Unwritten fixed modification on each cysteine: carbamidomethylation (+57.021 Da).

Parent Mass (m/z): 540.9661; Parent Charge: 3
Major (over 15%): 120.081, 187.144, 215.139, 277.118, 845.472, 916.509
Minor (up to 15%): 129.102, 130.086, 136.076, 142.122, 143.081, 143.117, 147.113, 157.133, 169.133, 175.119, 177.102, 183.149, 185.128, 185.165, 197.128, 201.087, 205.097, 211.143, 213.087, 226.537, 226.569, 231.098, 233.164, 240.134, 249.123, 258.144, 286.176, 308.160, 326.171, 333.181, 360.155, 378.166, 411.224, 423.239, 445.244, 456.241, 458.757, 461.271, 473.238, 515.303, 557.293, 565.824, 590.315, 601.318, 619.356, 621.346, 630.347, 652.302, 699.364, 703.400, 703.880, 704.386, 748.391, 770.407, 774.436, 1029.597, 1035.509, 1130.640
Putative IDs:
  TLFETIAAALEKGEK [0.99]
PTMs: none
Formula: C73H121N17O24
Calculated monoisotopic mass: 1619.8770 Da
Precursor error: -0.3 ppm
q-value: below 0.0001
Source protein: Bacterial nucleoid DNA-binding protein (Ferpe_0009, H9U9H9)
Protein's organism: Fervidobacterium pennivorans
Precursor neutral mass: 1619.876 Da
Annotation: 120.081: immonium F, 129.102: y1-H2O, 130.086: y1-NH3, 143.081: int AA, 147.113: y1, 157.133: int IA-CO, 185.128: int IA, 187.144: a2, 197.128: b2-H2O, 213.087: int ET-H2O, 215.139: b2, 231.098: int ET, 249.123: int FE-CO, 258.144: y2-H2O, 277.118: int FE, 286.176: int TIA, 333.181: y3, 360.155: int FET-H2O, 378.166: int FET, 423.239: y8++, 458.757: y9++, 461.271: y4, 473.238: b4-H2O, 515.303: y10++, 565.824: y11++, 590.315: y5, 621.346: y12-H2O++, 630.347: y12++, 703.400: y6, 703.880: y13++, 704.386: y13++ iso1, 774.436: y7, 845.472: y8, 916.509: y9, 1029.597: y10, 1130.640: y11

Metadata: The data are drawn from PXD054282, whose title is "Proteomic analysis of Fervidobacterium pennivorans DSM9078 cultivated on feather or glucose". This sample is of Fervidobacterium pennivorans DSM 9078 origin. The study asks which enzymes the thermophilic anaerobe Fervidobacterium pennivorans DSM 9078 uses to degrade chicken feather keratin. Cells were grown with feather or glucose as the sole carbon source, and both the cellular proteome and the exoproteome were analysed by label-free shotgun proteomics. The sample: strain: DSM 9078; genome: CP003260. Enzyme used for proteolysis: trypsin. Mass spectrometer used: Orbitrap Exploris 480.